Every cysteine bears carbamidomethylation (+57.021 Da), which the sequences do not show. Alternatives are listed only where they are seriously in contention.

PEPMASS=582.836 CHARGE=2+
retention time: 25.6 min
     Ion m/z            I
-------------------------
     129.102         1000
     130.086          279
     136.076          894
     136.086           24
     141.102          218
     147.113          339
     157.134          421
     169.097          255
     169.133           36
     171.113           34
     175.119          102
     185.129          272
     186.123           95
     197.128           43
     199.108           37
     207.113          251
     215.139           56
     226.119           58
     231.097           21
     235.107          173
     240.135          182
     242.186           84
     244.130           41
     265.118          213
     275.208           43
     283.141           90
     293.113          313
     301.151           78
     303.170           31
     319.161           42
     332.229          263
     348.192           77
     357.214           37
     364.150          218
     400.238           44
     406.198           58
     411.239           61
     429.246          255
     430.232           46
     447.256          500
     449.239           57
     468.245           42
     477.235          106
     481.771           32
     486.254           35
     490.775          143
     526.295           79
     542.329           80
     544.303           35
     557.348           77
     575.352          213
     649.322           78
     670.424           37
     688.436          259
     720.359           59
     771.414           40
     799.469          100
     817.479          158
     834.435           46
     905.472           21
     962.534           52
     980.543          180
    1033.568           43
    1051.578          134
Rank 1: IAYEIKDGKK - 0.99
Elemental formula: C53H89N13O16
Share of listed intensity explained: 81%
Cleavages seen: 9 of 9
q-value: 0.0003
Taxon: Treponema denticola
Fragment assignments: 147.113 y1, 275.208 y2, 332.229 y3, 447.256 y4, 575.352 y5, 688.436 y6, 817.479 y7, 980.543 y8, 490.775 y8++, 1051.578 y9, 526.295 y9++, 185.129 b2, 348.192 b3, 477.235 b4, 129.102 y1-H2O, 130.086 y1-NH3, 429.246 y4-H2O, 430.232 y4-NH3, 670.424 y6-H2O, 799.469 y7-H2O, 400.238 y7-H2O++, 962.534 y8-H2O, 481.771 y8-H2O++, 1033.568 y9-H2O, 157.134 a2, 449.239 a4, 186.123 int GK, 207.113 int AY-CO, 235.107 int AY, 242.186 int IK, 244.130 int KD, 265.118 int YE-CO, 293.113 int YE, 301.151 int KDG, 357.214 int IKD, 364.150 int AYE, 406.198 int YEI, 486.254 int EIKD, 136.076 Imm-Y

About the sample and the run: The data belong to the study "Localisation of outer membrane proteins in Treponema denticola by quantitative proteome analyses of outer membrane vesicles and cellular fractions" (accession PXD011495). This one is from Treponema denticola ATCC 35405. Experimental condition: strain: ATCC 35405. The digesting enzyme was trypsin. Fragmentation was carried out by HCD, with Q Exactive as the instrument.